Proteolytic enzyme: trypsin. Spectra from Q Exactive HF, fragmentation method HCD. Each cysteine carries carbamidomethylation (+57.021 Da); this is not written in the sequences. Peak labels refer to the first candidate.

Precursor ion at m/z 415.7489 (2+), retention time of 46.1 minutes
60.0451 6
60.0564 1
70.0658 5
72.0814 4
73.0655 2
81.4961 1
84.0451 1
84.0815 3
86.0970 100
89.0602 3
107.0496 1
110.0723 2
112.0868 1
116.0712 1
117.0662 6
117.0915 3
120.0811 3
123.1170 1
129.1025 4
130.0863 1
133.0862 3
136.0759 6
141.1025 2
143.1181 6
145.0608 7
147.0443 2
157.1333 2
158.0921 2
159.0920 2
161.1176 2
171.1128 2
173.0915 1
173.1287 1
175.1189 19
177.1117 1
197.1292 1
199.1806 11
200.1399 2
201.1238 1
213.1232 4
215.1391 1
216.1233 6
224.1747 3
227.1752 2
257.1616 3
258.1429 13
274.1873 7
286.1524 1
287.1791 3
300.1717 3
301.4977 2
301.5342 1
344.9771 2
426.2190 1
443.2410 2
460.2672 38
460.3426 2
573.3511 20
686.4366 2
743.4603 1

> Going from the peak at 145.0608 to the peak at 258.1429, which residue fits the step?
Measured gap 113.0821 versus residue mass 113.0841: a match to leucine or isoleucine (L/I).

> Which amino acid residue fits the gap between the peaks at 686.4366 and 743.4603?
The peaks are 57.0237 apart, matching glycine (G) with residue mass 57.0215.

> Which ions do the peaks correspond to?
175.1189 = y1 +R | 274.1873 = y2 +V | 460.2672 = y3 +W | 573.3511 = y4 +I | 287.1791 = y4^2 | 686.4366 = y5 +L | 743.4603 = y6 +G | 145.0608 = b2 +SG | 258.1429 = b3 +L | 158.0921 = y1-17 | 257.1616 = y2-17 | 443.2410 = y3-17 | 60.0451 = a1 | 117.0662 = a2 | 143.1181 = internal-GL-28 | 171.1128 = internal-GL | 199.1806 = internal-LI-28 | 227.1752 = internal-LI | 300.1717 = internal-IW | 72.0814 = V immonium | 86.0970 = L/I immonium | 112.0868 = R-17 immonium | 159.0920 = W immonium

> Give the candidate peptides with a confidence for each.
{"SGLIWVR": "near certain"}

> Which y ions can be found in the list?
y1, y2, y3, y4, y5 and y6.

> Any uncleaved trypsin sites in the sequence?
There are none.

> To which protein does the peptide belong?
Uncharacterized protein (OGH68_24080, A0ABY6IB90), residues 18 to 24.

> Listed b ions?
b2 and b3.